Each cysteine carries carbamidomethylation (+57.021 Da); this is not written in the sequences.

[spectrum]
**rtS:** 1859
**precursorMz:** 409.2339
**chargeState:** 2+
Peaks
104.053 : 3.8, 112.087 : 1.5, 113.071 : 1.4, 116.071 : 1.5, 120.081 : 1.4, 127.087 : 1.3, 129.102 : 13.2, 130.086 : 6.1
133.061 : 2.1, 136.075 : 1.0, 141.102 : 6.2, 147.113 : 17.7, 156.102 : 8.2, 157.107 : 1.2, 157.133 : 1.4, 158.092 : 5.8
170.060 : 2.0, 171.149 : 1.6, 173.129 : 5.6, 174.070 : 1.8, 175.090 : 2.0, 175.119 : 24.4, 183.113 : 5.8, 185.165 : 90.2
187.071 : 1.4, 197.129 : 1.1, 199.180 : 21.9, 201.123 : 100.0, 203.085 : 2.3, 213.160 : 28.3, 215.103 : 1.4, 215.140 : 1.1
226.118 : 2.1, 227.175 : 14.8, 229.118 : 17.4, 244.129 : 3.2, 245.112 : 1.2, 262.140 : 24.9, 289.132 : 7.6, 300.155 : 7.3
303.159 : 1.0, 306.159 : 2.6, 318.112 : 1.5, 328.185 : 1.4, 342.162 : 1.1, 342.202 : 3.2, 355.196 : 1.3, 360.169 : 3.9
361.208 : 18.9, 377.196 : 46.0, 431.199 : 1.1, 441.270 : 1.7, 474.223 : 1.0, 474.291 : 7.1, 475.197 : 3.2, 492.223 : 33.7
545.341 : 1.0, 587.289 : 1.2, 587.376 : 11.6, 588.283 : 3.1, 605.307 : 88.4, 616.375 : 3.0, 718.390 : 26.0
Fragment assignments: 175.119 (y1 +R), 306.159 (y2 +M), 377.196 (y3 +A), 492.223 (y4 +D), 605.307 (y5 +L), 303.159 (y5^2), 718.390 (y6 +L), 213.160 (b2 +VL), 441.270 (b4 +LD), 157.107 (y1-H2O), 158.092 (y1-NH3), 289.132 (y2-NH3), 360.169 (y3-NH3), 475.197 (y4-NH3), 588.283 (y5-NH3), 185.165 (a2), 175.090 (internal-AM-CO), 187.071 (internal-DA), 199.180 (internal-LL-CO), 201.123 (internal-LD-CO), 203.085 (internal-AM), 227.175 (internal-LL), 229.118 (internal-LD), 300.155 (internal-LDA), 318.112 (internal-DAM), 342.202 (internal-LLD), 104.053 (imm(M)), 112.087 (imm(R-NH3))
Peptide candidates:
  VLLDAMR [0.99]
Mass error: +0.6 ppm
Share of listed intensity explained: 77%
Observed mass: 816.453 Da
Residues the ladder does not order: none

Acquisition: Proteins were cut into peptides with trypsin. Fragmentation by HCD; spectra measured on Q Exactive HF.